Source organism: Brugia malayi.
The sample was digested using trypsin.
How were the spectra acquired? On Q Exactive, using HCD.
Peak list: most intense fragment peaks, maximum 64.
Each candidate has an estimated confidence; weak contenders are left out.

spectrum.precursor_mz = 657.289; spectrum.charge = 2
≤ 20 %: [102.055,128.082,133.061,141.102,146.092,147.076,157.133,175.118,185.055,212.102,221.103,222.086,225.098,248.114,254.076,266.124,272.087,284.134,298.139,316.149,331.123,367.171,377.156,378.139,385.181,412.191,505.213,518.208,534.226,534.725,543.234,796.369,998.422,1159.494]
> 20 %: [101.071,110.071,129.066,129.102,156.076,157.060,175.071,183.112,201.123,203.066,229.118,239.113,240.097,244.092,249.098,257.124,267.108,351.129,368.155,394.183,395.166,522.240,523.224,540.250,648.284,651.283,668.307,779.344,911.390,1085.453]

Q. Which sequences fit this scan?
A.
1. LDSSDQQQQQH	very strong

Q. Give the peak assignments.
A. imm. H 110.071; y1 156.076; b2 229.118; a2 201.123; y2-17 267.108; y3-17 395.166; int. QQ 257.124; y6-17 779.344; imm. Q 101.071; int. SS 175.071; y7 911.390; int. DQ 244.092; parent-18^2 648.284; y3-18 394.183; y4-17 523.224; y5-17 651.283; y9 1085.453; int. SS-18 157.060; int. DS 203.066; y4-18 522.240; y5 668.307; y4 540.250; y3 412.191; y2 284.134; y2-18 266.124; int. DS-18 185.055; y8 998.422; int. QQQ 385.181; int. SS-28 147.076; b5 518.208; b3-18 298.139; int. SDQ 331.123; y6 796.369; b3 316.149; y9-17^2 534.725; y9-18^2 534.226; y9^2 543.234

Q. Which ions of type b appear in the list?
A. b2, b3 and b5.

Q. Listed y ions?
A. y1, y2, y3, y4, y5, y6, y7, y8 and y9.